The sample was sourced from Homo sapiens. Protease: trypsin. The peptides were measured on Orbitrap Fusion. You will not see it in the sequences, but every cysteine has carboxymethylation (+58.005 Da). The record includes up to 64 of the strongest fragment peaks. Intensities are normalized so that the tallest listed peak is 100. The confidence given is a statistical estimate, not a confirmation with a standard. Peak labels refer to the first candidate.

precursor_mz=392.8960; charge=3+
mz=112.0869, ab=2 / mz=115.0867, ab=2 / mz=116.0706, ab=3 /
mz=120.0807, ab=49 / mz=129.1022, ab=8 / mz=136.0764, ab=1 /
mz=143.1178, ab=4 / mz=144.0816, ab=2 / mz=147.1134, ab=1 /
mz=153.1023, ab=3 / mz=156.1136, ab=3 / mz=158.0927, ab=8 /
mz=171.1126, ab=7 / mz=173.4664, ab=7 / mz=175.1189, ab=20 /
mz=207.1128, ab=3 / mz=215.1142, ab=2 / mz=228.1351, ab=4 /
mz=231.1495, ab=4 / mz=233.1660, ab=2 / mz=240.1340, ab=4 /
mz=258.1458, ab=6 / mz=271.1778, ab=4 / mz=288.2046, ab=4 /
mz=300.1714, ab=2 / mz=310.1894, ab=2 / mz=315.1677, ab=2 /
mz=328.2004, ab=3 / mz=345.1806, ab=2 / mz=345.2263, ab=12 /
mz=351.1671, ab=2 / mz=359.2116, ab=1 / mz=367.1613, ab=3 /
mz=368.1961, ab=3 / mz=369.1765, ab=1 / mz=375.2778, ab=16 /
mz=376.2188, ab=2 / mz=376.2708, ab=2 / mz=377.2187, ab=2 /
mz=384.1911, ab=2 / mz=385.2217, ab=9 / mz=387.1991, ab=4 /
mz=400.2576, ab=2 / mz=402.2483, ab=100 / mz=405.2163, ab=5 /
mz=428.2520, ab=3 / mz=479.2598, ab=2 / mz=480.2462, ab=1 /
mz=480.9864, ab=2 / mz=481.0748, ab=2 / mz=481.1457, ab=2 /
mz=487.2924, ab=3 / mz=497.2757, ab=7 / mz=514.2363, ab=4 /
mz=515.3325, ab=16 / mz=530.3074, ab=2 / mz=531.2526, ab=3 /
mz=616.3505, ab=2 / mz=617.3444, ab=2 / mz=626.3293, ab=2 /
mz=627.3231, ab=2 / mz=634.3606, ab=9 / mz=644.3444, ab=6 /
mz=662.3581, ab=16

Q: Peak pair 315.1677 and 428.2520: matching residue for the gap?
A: A residue mass of 113.0841, that of leucine or isoleucine (L/I), matches the observed gap of 113.0843.

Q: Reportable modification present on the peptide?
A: Modifications to report: none.

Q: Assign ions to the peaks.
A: 175.1189: y1, 288.2046: y2, 345.2263: y3, 402.2483: y4, 515.3325: y5, 258.1458: b2, 315.1677: b3, 428.2520: b4, 662.3581: b6, 158.0927: y1-NH3, 271.1778: y2-NH3, 328.2004: y3-NH3, 385.2217: y4-NH3, 240.1340: b2-H2O, 497.2757: b5-H2O, 644.3444: b6-H2O, 400.2576: a4, 634.3606: a6, 143.1178: int. GL-CO, 171.1126: int. GL, 228.1351: int. LGG, 405.2163: int. GLSF, 112.0869: immonium R-NH3, 120.0807: immonium F

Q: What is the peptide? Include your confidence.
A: KEGLSFLGGLR
How sure: secure
Runners-up: none close

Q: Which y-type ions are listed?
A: y1, y2, y3, y4 and y5.